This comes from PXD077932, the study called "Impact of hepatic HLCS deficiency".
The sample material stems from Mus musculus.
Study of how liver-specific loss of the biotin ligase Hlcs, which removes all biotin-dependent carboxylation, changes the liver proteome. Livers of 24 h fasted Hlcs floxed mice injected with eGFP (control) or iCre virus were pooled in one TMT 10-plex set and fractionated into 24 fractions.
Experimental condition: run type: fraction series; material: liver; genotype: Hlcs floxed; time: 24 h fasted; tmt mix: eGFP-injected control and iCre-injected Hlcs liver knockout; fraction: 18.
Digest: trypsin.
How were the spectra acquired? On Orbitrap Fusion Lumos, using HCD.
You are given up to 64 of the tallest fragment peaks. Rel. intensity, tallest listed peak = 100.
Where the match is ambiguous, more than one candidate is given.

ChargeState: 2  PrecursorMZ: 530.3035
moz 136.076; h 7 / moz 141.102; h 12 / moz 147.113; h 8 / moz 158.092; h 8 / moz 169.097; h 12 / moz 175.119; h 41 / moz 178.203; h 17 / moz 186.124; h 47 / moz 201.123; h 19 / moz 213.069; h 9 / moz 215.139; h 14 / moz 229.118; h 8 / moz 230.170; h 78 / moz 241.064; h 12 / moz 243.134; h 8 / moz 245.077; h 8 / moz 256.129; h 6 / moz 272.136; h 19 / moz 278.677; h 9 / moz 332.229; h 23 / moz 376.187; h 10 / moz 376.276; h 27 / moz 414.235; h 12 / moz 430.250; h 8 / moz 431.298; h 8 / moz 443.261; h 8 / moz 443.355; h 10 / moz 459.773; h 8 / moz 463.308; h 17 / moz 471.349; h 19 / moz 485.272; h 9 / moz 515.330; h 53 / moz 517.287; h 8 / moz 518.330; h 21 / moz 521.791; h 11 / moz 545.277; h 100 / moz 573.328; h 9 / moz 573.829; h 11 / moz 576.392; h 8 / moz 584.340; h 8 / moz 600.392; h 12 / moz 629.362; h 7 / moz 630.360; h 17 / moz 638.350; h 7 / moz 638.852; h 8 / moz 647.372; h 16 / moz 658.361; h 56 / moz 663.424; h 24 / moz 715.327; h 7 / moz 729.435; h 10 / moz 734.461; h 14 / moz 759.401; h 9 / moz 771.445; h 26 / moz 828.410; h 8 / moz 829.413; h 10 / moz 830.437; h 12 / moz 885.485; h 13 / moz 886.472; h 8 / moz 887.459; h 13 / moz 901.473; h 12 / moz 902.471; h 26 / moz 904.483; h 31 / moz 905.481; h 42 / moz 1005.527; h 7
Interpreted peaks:
158.092,y1-NH3
175.119,y1
230.170,tag ion
272.136,y2-NH3
430.250,b2
515.330,y4
517.287,a3
521.791,parent-NH3²⁺
545.277,b3
630.360,y5
658.361,b4
759.401,y6
771.445,b5
885.485,b6
Rank 1: [TMT6plex]-AEDLLNR (confidence 0.99)
Mods: a TMT 6/10/11-plex tag on the N-terminus
Calculated monoisotopic mass: 1058.5923 Da
Precursor error: +0.1 ppm
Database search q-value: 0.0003
From protein: Golgin subfamily A member 5 (Golga5, Q9QYE6)
Residues: 11-17
Taxon: Mus musculus